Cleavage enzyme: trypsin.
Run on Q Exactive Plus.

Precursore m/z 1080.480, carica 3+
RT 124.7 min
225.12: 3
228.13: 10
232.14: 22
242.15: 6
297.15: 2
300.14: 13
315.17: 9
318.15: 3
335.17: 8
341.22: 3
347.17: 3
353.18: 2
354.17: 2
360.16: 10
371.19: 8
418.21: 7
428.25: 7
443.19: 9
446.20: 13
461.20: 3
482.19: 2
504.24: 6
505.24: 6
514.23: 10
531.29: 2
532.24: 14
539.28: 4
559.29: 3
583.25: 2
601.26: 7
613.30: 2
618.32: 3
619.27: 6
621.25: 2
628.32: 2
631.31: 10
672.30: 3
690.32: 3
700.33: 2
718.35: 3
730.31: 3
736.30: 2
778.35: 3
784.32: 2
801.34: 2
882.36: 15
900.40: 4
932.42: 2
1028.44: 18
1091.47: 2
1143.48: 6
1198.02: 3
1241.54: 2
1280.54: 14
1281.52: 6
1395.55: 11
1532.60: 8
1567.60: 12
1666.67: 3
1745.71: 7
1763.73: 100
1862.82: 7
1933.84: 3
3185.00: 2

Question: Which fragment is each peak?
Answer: 1763.73: y16, 232.14: y2, 1028.44: y9, 882.36: y16 2+, 532.24: internal PDFTA, 1280.54: y11, 446.20: b4, 300.14: b3-H2O, 1567.60: y14, 1395.55: y12, 228.13: internal VQ, 631.31: internal PDFTAV, 360.16: internal PDF, 315.17: internal SVQ, 371.19: internal QLE, 1745.71: y16-H2O, 1862.82: y17, 418.21: y4, 428.25: internal SVQL, 1143.48: y10, 242.15: internal QL, 505.24: y5, 461.20: internal PDFT, 318.15: b3, 1933.84: y18, 1666.67: y15, 778.35: y7, 347.17: y3, 618.32: y6, 559.29: b5, 341.22: internal VQL, 297.15: internal SVQ-H2O, 1091.47: y20 2+, 531.29: a5, 784.32: y14 2+, 353.18: internal QLE-H2O

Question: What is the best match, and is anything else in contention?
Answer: MSVQLEASPDFTAVPVGDDHDSYC[+57.0215]LSAN[+0.9840]GR
Confidence: very strong, 99%